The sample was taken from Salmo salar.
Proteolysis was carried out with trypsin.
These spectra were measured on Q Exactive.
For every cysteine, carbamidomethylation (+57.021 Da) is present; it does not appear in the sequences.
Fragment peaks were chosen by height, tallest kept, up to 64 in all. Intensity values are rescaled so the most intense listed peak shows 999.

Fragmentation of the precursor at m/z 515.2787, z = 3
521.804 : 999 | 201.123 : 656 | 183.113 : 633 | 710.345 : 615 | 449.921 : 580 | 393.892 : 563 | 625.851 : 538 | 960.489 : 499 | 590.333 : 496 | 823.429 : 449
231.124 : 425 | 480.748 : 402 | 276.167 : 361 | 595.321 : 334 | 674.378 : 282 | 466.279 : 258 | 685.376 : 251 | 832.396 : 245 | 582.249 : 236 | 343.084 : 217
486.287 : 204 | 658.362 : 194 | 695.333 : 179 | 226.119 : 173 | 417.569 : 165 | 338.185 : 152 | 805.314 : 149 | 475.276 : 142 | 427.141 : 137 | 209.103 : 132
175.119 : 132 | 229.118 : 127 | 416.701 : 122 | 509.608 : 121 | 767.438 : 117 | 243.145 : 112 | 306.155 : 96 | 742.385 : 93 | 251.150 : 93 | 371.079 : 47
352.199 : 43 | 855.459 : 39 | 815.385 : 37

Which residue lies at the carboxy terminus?
The residue is lysine (K).

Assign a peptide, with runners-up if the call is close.
EVLNKHIDEYRK
P(correct): 99%

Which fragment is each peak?
  201.123 a2
  229.118 b2
  352.199 b6-H2O++
  466.279 y3
  480.748 y7++
  509.608 prec-NH3+++
  595.321 y4
  658.362 y10++
  710.345 y5
  823.429 y6
  960.489 y7